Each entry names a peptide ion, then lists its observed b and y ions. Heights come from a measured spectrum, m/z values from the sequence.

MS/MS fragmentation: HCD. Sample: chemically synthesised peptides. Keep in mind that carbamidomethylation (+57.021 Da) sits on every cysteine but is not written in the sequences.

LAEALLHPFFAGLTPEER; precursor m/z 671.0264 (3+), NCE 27
913.98=1000 = y16++ | 185.13=748 = b2 | 530.26=738 = y4 | 949.49=506 = y17++ | 849.45=435 = y15++ | 1263.64=391 = y11 | 801.41=346 = y7 | 631.30=325 = y5 | 314.17=268 = b3 | 757.39=227 = y13++
1267.68=160 = b12 | 813.94=159 = y14++ | 872.45=133 = y8 | 265.63=116 = y4++ | 700.85=115 = y12++ | 316.16=110 = y5++ | 304.16=97 = y2 | 385.21=95 = b4 | 748.44=87 = b7 | 744.39=87 = y6
175.12=70 = y1 | 1400.70=60 = y12 | 498.29=58 = b5

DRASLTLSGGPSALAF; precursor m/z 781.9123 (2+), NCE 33
724.40=1000 = y15++ | 166.09=933 = y1 | 958.50=560 = b10 | 757.42=502 = b7 | 699.37=438 = b15++ | 237.12=382 = y2 | 1213.62=375 = b13 | 901.47=283 = b9 | 844.45=265 = b8 | 644.34=242 = b6
543.29=236 = b5 | 479.75=234 = b10++ | 607.31=137 = b13++ | 571.79=107 = b12++ | 528.28=85 = b11++ | 605.33=74 = y6 | 1326.70=58 = b14 | 1142.58=57 = b12

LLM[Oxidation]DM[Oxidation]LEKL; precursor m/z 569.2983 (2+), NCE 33
911.42=1000 = y7 | 260.20=655 = y2 | 227.18=526 = b2 | 764.39=508 = y6 | 512.76=296 = y8++ | 1024.51=246 = y8 | 649.36=199 = y5 | 636.27=181 = b5 | 389.24=178 = y3 | 456.21=174 = y7++
374.21=142 = b3 | 502.32=139 = y4 | 489.24=97 = b4 | 132.10=94 = y1 | 749.36=79 = b6 | 878.40=70 = b7 | 503.75=46 = b8++ | 1006.49=35 = b8 | 382.70=9 = y6++

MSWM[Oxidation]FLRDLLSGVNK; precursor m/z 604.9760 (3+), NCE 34
261.16=1000 = y2 | 841.44=962 = y14++ | 147.11=630 = y1 | 504.28=579 = y5 | 704.88=518 = y12++ | 631.37=439 = y11++ | 797.92=398 = y13++ | 617.36=296 = y6 | 417.25=287 = y4 | 219.08=237 = b2
557.83=231 = y10++ | 501.29=145 = y9++ | 360.22=116 = y3 | 845.47=110 = y8 | 730.45=101 = y7 | 1001.57=80 = y9 | 1083.47=71 = b8

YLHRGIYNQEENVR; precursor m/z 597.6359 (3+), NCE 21
757.88=1000 = y12++ | 573.30=458 = b9++ | 646.32=316 = y5 | 509.27=294 = b8++ | 637.82=242 = b10++ | 517.27=218 = y4 | 452.25=169 = b7++ | 689.35=169 = y11++ | 277.15=148 = b2 | 774.37=143 = y6
888.42=131 = y7 | 370.71=115 = b6++ | 740.42=105 = b6 | 526.24=90 = y8++ | 702.34=87 = b11++ | 1051.48=79 = y8 | 444.71=74 = y7++ | 814.42=71 = y13++ | 387.69=46 = y6++ | 903.48=38 = b7
1017.53=37 = b8 | 414.21=36 = b3 | 388.23=36 = y3 | 285.66=27 = b4++ | 175.12=23 = y1

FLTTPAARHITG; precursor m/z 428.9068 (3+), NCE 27
411.73=1000 = y8++ | 822.46=455 = y8 | 512.78=203 = y10++ | 261.16=137 = b2 | 462.26=124 = y9++ | 569.32=110 = y11++ | 177.09=101 = y2 | 725.41=72 = y7 | 654.37=50 = y6 | 631.34=23 = b6
923.51=20 = y9 | 290.17=19 = y3 | 363.21=16 = y7++ | 583.33=16 = y5

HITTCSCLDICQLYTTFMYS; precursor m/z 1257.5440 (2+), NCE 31
801.86=1000 = b13++ | 1201.53=969 = b10 | 1088.45=795 = b9 | 1602.71=519 = b13 | 745.32=393 = b12++ | 1489.62=346 = b12 | 1361.56=281 = b11 | 601.27=266 = b10++ | 973.42=259 = b8 | 269.11=244 = y2
251.15=228 = b2 | 860.34=186 = b7 | 883.39=174 = b14++ | 700.31=149 = b6 | 1765.77=146 = b14 | 613.28=135 = b5 | 648.27=135 = y5 | 400.15=113 = y3 | 681.29=108 = b11++ | 352.20=106 = b3

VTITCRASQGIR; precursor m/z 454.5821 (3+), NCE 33
581.31=1000 = y10++ | 631.84=959 = y11++ | 524.77=581 = y9++ | 201.12=105 = b2 | 175.12=104 = y1 | 474.25=95 = y8++ | 631.35=54 = y6 | 560.32=31 = y5 | 345.22=19 = y3 | 394.23=15 = y7++
473.28=11 = y4 | 288.20=4 = y2